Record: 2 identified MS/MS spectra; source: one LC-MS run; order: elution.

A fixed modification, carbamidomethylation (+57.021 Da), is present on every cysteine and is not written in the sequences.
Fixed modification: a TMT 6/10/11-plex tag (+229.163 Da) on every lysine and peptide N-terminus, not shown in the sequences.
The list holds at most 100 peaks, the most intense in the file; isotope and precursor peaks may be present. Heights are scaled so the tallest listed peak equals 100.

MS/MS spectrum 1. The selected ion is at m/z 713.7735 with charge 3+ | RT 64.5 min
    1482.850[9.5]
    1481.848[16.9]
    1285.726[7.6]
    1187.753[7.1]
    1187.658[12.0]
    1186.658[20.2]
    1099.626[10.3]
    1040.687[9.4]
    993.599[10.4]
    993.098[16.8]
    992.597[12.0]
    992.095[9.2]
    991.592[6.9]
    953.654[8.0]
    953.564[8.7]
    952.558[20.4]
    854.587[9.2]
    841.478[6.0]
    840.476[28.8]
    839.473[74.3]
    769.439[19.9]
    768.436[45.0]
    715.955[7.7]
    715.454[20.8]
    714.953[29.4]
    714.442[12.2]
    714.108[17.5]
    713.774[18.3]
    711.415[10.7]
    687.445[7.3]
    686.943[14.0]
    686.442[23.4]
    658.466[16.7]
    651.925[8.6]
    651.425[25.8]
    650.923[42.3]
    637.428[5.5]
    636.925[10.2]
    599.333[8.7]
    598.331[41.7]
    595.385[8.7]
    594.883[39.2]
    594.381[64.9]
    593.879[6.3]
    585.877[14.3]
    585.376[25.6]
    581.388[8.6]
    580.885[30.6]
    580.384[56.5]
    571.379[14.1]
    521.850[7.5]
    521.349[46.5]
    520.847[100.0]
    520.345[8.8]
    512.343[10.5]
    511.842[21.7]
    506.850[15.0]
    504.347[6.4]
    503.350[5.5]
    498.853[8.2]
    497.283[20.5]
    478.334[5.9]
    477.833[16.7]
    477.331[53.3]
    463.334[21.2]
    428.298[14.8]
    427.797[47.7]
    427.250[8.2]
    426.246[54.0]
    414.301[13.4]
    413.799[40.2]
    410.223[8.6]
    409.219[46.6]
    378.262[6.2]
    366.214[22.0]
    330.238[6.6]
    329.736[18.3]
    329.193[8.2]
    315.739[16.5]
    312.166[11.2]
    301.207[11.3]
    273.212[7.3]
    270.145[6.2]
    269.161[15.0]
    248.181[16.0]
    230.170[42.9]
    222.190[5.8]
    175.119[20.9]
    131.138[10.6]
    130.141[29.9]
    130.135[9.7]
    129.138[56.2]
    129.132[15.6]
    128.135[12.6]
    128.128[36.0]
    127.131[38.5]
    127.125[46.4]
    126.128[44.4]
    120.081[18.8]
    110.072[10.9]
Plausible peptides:
1. AKPVVSFIAGITAPPGR (prob. 99%)
Modified residues: only the fixed ones
Precursor mass error: +0.2 ppm
Intensity explained: 78%
Protein's organism: Mus musculus
Observed mass: 2138.299 Da
Peak labels: 520.847 [b6++], 839.473 [y9], 594.381 [b7++], 129.138 [reporter], 426.246 [y4], 477.331 [b5++], 427.797 [b4++], 409.219 [y4-NH3], 521.349 [b6++ iso1], 127.125 [reporter], 768.436 [y8], 126.128 [reporter], 230.170 [cleaved tag], 650.923 [b8++], 598.331 [y6], 594.883 [b7++ iso1], 127.131 [reporter], 128.128 [reporter], 130.141 [reporter], 840.476 [y9 iso1], 651.425 [b8++ iso1], 585.376 [b7-H2O++], 686.442 [b9++], 511.842 [b6-H2O++], 175.119 [y1], 497.283 [y5], 952.558 [y10], 1186.658 [y12], 769.439 [y8 iso1], 120.081 [Imm-F], 713.774 [precursor+++], 329.736 [b2++], 714.108 [precursor+++ iso1], 1481.848 [y15], 477.833 [b5++ iso1], 658.466 [b2], 129.132 [reporter], 428.298 [b4++ iso1], 585.877 [b7-H2O++ iso1], 686.943 [b9++ iso1], 128.135 [reporter], 714.442 [precursor+++ iso2], 1187.658 [y12 iso1], 301.207 [b1], 312.166 [y3-NH3], 711.415 [y7], 131.138 [reporter], 512.343 [b6-H2O++ iso1], 1099.626 [y11], 130.135 [reporter], 1482.850 [y15 iso1], 1040.687 [b6], 854.587 [b4], 599.333 [y6 iso1], 953.564 [y10 iso1], 595.385 [b7++ iso2], 410.223 [y4-NH3 iso1], 651.925 [b8++ iso2], 427.250 [y4 iso1], 329.193 [y3], 953.654 [b5], 1285.726 [y13], 521.850 [b6++ iso2], 273.212 [a1], 687.445 [b9++ iso2], 1187.753 [b7], 330.238 [b2++ iso1], 270.145 [int(TAP)], 378.262 [b3++], 841.478 [y9 iso2], 478.334 [b5++ iso2]

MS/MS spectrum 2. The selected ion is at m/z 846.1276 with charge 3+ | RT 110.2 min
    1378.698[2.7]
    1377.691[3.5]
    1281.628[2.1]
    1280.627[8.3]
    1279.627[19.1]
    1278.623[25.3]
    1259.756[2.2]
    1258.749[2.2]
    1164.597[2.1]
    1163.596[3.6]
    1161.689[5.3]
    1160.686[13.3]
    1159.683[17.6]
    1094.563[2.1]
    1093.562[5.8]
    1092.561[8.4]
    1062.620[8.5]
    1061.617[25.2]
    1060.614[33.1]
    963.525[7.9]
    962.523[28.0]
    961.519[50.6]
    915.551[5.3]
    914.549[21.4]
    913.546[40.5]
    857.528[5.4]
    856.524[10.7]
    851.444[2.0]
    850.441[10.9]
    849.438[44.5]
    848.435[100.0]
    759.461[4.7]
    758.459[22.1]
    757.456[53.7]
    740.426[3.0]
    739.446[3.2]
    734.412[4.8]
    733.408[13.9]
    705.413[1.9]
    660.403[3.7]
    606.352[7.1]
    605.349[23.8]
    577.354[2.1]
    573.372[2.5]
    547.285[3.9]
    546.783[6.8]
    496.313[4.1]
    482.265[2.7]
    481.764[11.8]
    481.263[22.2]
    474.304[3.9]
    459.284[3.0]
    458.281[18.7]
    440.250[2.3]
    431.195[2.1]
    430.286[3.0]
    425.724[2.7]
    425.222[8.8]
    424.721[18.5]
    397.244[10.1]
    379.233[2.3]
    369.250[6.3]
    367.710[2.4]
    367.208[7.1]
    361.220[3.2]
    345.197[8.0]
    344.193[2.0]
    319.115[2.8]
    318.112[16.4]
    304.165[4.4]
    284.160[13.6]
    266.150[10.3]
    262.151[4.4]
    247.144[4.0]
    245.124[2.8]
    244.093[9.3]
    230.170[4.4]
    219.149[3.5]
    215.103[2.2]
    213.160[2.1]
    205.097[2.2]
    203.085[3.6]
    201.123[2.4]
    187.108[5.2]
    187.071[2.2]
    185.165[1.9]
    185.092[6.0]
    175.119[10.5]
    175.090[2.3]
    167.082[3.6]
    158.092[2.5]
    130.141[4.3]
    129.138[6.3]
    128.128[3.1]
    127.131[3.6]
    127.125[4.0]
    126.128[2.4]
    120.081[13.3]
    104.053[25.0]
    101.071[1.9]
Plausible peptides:
1. DLFQDLMADVVFGVPSVIVSR (prob. 99%)
Modified residues: only the fixed ones
Precursor mass error: -0.0 ppm
Intensity explained: 90%
Protein's organism: Mus musculus
Observed mass: 2535.361 Da
Peak labels: 848.435 [b5], 757.456 [y7], 961.519 [b6], 849.438 [b5 iso1], 913.546 [y9], 1060.614 [y10], 962.523 [b6 iso1], 1278.623 [b9], 1061.617 [y10 iso1], 104.053 [Imm-M], 605.349 [b3], 758.459 [y7 iso1], 914.549 [y9 iso1], 1279.627 [b9 iso1], 458.281 [b2], 1159.683 [y11], 318.112 [int(MAD)], 733.408 [b4], 284.160 [int(VPS)], 120.081 [Imm-F], 1160.686 [y11 iso1], 850.441 [b5 iso2], 856.524 [y8], 175.119 [y1], 266.150 [int(VPS-H2O)], 397.244 [int(PSVI)], 244.093 [int(QD)], 1062.620 [y10 iso2], 1092.561 [b7], 1280.627 [b9 iso2], 345.197 [b1], 963.525 [b6 iso2], 606.352 [b3 iso1], 129.138 [reporter], 185.092 [int(PS)], 1093.562 [b7 iso1], 857.528 [y8 iso1], 915.551 [y9 iso2], 1161.689 [y11 iso2], 187.108 [int(SV)], 734.412 [b4 iso1], 759.461 [y7 iso2], 304.165 [int(VFG)], 262.151 [y2], 230.170 [cleaved tag], 130.141 [reporter], 496.313 [int(PSVIV)], 247.144 [int(VF)], 127.125 [reporter], 474.304 [y4], 660.403 [y6], 1163.596 [b8], 203.085 [int(MA)], 127.131 [reporter], 167.082 [int(PS-H2O)], 219.149 [int(VF-CO)], 1377.691 [b10], 361.220 [y3], 739.446 [y7-H2O], 128.128 [reporter], 459.284 [b2 iso1], 430.286 [a2], 740.426 [y7-NH3], 245.124 [y2-NH3], 319.115 [int(MAD) iso1], 1378.698 [b10 iso1], 158.092 [y1-NH3], 573.372 [y5], 126.128 [reporter], 379.233 [y7++], 175.090 [int(MA-CO)], 215.103 [int(DV)], 187.071 [int(AD)], 1258.749 [y12], 1259.756 [y12 iso1], 205.097 [int(FG)], 213.160 [int(VI)], 1281.628 [b9 iso3], 1164.597 [b8 iso1], 431.195 [int(DLMA)], 577.354 [a3], 1094.563 [b7 iso2], 344.193 [y3-NH3], 851.444 [b5 iso3], 705.413 [a4], 101.071 [Imm-Q], 185.165 [int(VI-CO)]

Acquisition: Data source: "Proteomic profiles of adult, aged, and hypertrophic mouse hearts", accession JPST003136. The sample comes from Mus musculus. The study examines how protein isoform usage in the mouse heart changes with age and with isoproterenol-induced pathological hypertrophy, compared with the fetal gene program. Adult and aged mice of both sexes received saline or isoproterenol by osmotic pump for 7 or 14 days. Left ventricle proteomes were multiplexed with TMT 10-plex. Sample details: strain: C57BL/6J; material: heart left ventricle. Proteins were digested with trypsin. Spectra from Q Exactive, fragmentation method HCD.